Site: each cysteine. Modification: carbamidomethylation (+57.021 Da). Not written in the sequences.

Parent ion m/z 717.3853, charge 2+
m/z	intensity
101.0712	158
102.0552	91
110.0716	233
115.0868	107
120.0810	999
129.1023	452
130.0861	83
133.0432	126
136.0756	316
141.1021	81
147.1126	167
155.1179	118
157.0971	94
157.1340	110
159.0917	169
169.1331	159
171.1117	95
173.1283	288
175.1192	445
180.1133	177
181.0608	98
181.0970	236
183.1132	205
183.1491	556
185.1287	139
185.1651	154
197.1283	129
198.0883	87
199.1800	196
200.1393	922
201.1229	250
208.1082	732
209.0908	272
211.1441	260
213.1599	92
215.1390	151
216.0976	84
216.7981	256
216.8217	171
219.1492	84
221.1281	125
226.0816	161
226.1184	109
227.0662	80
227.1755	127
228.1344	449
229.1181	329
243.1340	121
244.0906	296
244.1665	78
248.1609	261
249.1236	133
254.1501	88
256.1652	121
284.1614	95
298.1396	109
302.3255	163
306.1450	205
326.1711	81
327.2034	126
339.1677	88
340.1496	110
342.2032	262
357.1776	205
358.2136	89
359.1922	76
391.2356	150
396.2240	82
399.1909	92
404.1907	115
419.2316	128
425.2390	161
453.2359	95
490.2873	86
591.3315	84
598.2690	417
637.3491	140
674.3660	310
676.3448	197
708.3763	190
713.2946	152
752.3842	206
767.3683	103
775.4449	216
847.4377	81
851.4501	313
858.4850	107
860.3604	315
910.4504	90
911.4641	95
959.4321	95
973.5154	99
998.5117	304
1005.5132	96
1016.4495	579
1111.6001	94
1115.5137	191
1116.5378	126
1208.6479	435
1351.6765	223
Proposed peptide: QPPLFVDFLETK [99%]
Modifications: none
Formula: C69H104N14O19
Precursor mass error: -2.9 ppm
Explained intensity: 28%
Bonds covered: 9 of 11
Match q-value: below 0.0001
From protein: Dynein heavy chain (QR46_2177, A0A132NUU8)
Organism: Giardia duodenalis
Observed mass: 1432.756 Da
Order not fixed by the main ion series: Q1-P2, L9-E10
Annotation:
147.1126 y1
248.1609 y2
490.2873 y4
637.3491 y5
752.3842 y6
851.4501 y7
998.5117 y8
1111.6001 y9
1208.6479 y10
226.1184 b2
129.1023 y1-H2O
130.0861 y1-NH3
359.1922 y3-H2O
208.1082 b2-H2O
209.0908 b2-NH3
306.1450 b3-NH3
419.2316 b4-NH3
101.0712 a1
708.3763 precursor-H2O^2+
358.2136 int PLF
102.0552 immonium E
120.0810 immonium F

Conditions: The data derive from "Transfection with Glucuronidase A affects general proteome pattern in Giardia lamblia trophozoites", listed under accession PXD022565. The sample derives from Giardia duodenalis assemblage B. Sample details: strain: WBC6; material: trophozoites; genotype: wild type (untransfected); medium: modified TYI-S-33. Proteolytic enzyme: trypsin. MS/MS on Q Exactive HF, fragmentation by HCD.